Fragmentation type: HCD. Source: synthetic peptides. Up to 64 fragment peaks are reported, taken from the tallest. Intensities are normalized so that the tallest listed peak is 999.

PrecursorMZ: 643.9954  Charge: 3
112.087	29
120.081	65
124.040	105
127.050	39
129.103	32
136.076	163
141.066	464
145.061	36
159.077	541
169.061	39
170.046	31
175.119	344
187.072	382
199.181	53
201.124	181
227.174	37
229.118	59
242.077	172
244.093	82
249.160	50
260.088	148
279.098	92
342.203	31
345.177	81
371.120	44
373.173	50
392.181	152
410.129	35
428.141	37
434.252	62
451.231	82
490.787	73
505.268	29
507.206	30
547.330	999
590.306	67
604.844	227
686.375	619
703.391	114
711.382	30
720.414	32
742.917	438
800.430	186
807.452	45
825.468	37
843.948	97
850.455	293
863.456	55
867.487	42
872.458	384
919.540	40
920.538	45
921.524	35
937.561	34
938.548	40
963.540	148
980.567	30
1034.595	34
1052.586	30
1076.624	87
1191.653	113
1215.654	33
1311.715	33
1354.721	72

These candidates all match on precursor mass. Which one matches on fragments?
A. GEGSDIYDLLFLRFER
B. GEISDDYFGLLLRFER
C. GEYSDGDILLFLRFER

Option A, GEGSDIYDLLFLRFER. b and y ions matched in the spectrum: 15 for A, 5 for B and 10 for C.

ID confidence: 99%
Assigned peaks: imm R-NH3 (112.087), imm F (120.081), internal GS-H2O (127.050), imm Y (136.076), internal GS (145.061), a2 (159.077), b2-H2O (169.061), y1 (175.119), b2 (187.072), internal LL-CO (199.181), internal DI-CO (201.124), internal LL (227.174), internal DI (229.118), internal GSD-H2O (242.077), b3 (244.093), internal GSD (260.088), internal YD (279.098), internal DLL (342.203), internal GSDI (373.173), internal DIY (392.181), b5-H2O (428.141), y3 (451.231), y7²⁺ (490.787), internal IYDL (505.268), internal DIYD (507.206), y8²⁺ (547.330), y4-NH3 (590.306), y9²⁺ (604.844), y10²⁺ (686.375), y5-NH3 (703.391), y5 (720.414), y11²⁺ (742.917), y12²⁺ (800.430), y13²⁺ (843.948), y6-NH3 (850.455), y14-H2O²⁺ (863.456), y6 (867.487), y14²⁺ (872.458), y7-NH3 (963.540), y7 (980.567), y8-NH3 (1076.624), y9-NH3 (1191.653), y10-NH3 (1354.721)